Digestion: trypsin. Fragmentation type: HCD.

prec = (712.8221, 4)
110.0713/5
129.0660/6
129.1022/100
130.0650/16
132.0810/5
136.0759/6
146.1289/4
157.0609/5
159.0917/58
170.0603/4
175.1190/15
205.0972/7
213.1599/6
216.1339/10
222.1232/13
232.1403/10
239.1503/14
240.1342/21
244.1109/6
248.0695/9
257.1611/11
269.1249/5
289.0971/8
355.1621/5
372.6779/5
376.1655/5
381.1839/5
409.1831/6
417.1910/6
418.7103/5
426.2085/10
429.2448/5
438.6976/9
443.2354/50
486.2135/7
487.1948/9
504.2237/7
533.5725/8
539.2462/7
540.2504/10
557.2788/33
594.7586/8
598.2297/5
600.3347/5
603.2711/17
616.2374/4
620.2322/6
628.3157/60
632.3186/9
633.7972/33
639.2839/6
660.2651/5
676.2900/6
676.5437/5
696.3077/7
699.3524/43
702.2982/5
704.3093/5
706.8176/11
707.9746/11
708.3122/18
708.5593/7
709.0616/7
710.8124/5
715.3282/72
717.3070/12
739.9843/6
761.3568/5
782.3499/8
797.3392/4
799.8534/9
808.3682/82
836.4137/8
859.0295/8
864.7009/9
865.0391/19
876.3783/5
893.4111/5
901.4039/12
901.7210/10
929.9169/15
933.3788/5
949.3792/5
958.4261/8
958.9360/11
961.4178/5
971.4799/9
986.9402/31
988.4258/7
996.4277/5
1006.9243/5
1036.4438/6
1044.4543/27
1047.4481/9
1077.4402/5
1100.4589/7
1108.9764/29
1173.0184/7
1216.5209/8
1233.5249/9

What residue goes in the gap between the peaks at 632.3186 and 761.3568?
Taking the difference yields 129.0382, in agreement with glutamate (E), residue mass 129.0426.

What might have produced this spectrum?
KQC[Carbamidomethyl]SKEDGGGWWYNRC[Carbamidomethyl]HAANPNGR
Confidence: confident, 99%

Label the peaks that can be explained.
175.12 is y1+ | 232.14 is y2+ | 443.24 is y4+ | 222.12 is y4++ | 557.28 is y5+ | 628.32 is y6+ | 699.35 is y7+ | 836.41 is y8+ | 418.71 is y8++ | 633.80 is y11++ | 715.33 is y12++ | 808.37 is y13++ | 539.25 is y13+++ | 901.40 is y14++ | 929.92 is y15++ | 958.43 is y16++ | 639.28 is y16+++ | 986.94 is y17++ | 1044.45 is y18++ | 1108.98 is y19++ | 1173.02 is y20++ | 782.35 is y20+++ | 864.70 is y22+++ | 257.16 is b2+ | 417.19 is b3+ | 504.22 is b4+ | 632.32 is b5+ | 761.36 is b6+ | 381.18 is b6++ | 438.70 is b7++ | 1047.45 is b10+ | 1233.52 is b11+ | 1006.92 is b16++ | 717.31 is b17+++ | 426.21 is y4-NH3+ | 540.25 is y5-NH3+ | 706.82 is y12-NH3++ | 799.85 is y13-NH3++ | 1100.46 is y19-NH3++ | 239.15 is b2-H2O+ | 240.13 is b2-NH3+ | 486.21 is b4-H2O+ | 487.19 is b4-NH3+ | 708.31 is precursor-H2O++++ | 708.56 is precursor-NH3++++ | 216.13 is int(SK) | 248.07 is int(C[Carbamidomethyl]S) | 269.12 is int(PNG) | 289.10 is int(QC[Carbamidomethyl]) | 376.17 is int(C[Carbamidomethyl]SK) | 110.07 is immonium H | 136.08 is immonium Y | 159.09 is immonium W | 865.04 is y22+++ iso1 | 958.94 is y16++ iso1

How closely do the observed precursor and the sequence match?
By calculation the m/z is 712.8189, which means an error of +4.4 ppm.

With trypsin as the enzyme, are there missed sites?
The sequence shows 3: after K1, K5 and R15.